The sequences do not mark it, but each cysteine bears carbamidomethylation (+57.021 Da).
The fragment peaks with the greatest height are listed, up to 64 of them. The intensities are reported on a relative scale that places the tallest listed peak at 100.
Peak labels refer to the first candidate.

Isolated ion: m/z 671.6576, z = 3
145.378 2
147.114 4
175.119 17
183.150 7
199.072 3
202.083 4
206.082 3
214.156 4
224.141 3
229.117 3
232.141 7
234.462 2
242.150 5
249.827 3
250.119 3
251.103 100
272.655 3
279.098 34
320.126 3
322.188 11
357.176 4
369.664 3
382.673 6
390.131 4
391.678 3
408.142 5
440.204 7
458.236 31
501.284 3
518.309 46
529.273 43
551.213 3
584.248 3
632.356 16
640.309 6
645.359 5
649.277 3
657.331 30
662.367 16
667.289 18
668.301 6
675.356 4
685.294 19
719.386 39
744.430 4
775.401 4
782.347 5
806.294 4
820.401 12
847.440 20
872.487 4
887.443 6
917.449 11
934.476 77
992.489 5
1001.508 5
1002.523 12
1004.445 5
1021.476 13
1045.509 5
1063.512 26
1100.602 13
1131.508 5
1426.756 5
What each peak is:
m/z 175.119: y1 +R
m/z 232.141: y2 +G
m/z 458.236: y4 +PE
m/z 529.273: y5 +A
m/z 657.331: y6 +Q
m/z 820.401: y7 +Y
m/z 1021.476: y9 +SN
m/z 584.248: b5
m/z 685.294: b6 +T
m/z 782.347: b7 +P
m/z 391.678: b7^2
m/z 440.204: b8^2 +P
m/z 992.489: b9 +I
m/z 640.309: y6-NH3
m/z 1004.445: y9-NH3
m/z 667.289: b6-H2O
m/z 382.673: b7-H2O^2
Likeliest peptide: EGPHYTPPISNYQAPEGR
P(correct): 99%
Elemental formula: C89H129N25O29
Error: +6.0 ppm
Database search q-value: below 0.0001
From protein: Large ribosomal subunit protein mL40 (Mrpl40, Q9Z2Q5)
Protein positions: 174-191
Measured neutral mass: 2011.951 Da
Likely also present: QLVEQVEQIQK/2 at m/z 671.38, with y1 147.114, b2 242.150, y5 645.359, y6 744.430, y7 872.487, y9 1100.602

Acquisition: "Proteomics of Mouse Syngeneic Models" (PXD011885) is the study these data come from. Organism(s): Mus musculus. Conditions of this sample: strain: EL4; tumor type: T cell lymphoma; extract: membrane-enriched fraction. The proteins underwent trypsin digestion. Tandem mass spectra were obtained on Q Exactive by means of HCD fragmentation.